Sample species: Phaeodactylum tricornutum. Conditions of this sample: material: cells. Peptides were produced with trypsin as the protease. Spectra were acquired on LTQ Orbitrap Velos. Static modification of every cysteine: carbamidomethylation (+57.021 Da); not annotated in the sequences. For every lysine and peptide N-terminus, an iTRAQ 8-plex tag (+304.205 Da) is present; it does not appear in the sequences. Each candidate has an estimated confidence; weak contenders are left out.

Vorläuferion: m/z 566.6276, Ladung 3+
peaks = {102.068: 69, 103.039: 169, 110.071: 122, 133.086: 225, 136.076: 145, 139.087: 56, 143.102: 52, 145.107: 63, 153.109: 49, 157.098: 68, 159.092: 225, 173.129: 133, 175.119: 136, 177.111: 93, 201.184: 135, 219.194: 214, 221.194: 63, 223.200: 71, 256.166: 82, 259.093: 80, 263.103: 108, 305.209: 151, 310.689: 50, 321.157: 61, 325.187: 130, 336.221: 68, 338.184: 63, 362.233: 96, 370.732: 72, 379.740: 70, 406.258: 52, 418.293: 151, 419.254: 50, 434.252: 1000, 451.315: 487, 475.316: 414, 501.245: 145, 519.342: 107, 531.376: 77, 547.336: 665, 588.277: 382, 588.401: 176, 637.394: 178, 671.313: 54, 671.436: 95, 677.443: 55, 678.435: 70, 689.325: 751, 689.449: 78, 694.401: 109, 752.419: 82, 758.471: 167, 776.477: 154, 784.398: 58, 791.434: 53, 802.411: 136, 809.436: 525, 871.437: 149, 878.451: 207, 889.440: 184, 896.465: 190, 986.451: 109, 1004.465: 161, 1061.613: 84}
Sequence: EIFDSLTSYYR
Match probability: 99%
Monoisotopic mass: 1696.8615 Da
Error: -0.3 ppm
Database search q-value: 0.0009
From protein: VWFA domain-containing protein (PHATRDRAFT_49215, B7G9V1)
Organism: Phaeodactylum tricornutum
Precursor neutral mass: 1696.861 Da
Order not shown by the fragments: none
Peaks accounted for: y1 175.119, y2 338.184, y3 501.245, y4 588.277, y5 689.325, y6 802.411, y7 889.440, y8 1004.465, b1 434.252, b2 547.336, b3 694.401, b4 809.436, b5 896.465, y2-17 321.157, y5-18 671.313, y6-18 784.398, y7-18 871.437, y8-18 986.451, b4-18 791.434, b5-18 878.451, a1 406.258, a2 519.342, internal FD 263.103, Imm-Y 136.076